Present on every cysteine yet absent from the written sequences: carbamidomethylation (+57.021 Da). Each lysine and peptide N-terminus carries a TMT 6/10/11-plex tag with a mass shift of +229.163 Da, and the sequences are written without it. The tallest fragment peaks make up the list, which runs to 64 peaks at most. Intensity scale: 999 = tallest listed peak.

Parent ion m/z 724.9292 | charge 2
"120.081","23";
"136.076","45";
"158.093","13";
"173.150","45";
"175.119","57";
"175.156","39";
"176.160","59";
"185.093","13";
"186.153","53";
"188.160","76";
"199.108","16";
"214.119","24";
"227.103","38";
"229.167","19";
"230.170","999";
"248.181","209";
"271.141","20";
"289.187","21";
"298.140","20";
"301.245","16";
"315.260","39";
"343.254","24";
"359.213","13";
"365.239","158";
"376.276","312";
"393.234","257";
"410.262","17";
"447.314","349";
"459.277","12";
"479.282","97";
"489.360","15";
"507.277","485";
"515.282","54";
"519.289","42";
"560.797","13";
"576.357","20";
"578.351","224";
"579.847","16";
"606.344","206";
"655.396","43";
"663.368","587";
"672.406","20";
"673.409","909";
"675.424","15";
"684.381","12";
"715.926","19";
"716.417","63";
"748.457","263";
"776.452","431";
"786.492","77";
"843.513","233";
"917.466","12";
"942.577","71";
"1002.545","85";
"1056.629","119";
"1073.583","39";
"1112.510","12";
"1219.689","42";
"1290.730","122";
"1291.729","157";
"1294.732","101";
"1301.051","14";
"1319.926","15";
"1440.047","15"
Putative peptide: YNVGLPEAK
How sure: firm
Also possible: none
Modifications: only the fixed ones
Share of listed intensity explained: 81%
Bond coverage: 8 of 8
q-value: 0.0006
Protein match: Integrin alpha-2 (ITGA2, P17301)
Observed mass: 1447.844 Da
Termini: one end was not made by the enzyme
Peak annotations: y1 at 376.276 | y2 at 447.314 | y3 at 576.357 | y4 at 673.409 | y5 at 786.492 | y6 at 843.513 | y7 at 942.577 | y8 at 1056.629 | b1 at 393.234 | b2 at 507.277 | b3 at 606.344 | b4 at 663.368 | b5 at 776.452 | b7 at 1002.545 | b8 at 1073.583 | y4-H2O at 655.396 | a1 at 365.239 | a2 at 479.282 | a3 at 578.351 | a5 at 748.457 | precursor-H2O 2+ at 715.926 | precursor-NH3 2+ at 716.417 | int. PE-CO at 199.108 | int. NV at 214.119 | int. PE at 227.103 | int. NVG at 271.141 | int. PEA at 298.140 | immonium Y at 136.076 | tag ion at 230.170

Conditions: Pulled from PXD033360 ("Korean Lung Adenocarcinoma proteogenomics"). organism=Homo sapiens. Sample conditions: material: lung tissue; clinical group: never-smoker lung adenocarcinoma without EGFR or ALK alteration; extract: tryptic peptides, high-pH reversed-phase fraction, global proteome; fraction: 1. For digestion, trypsin was used. The fragmentation method was HCD, and the measurements were made on Q Exactive.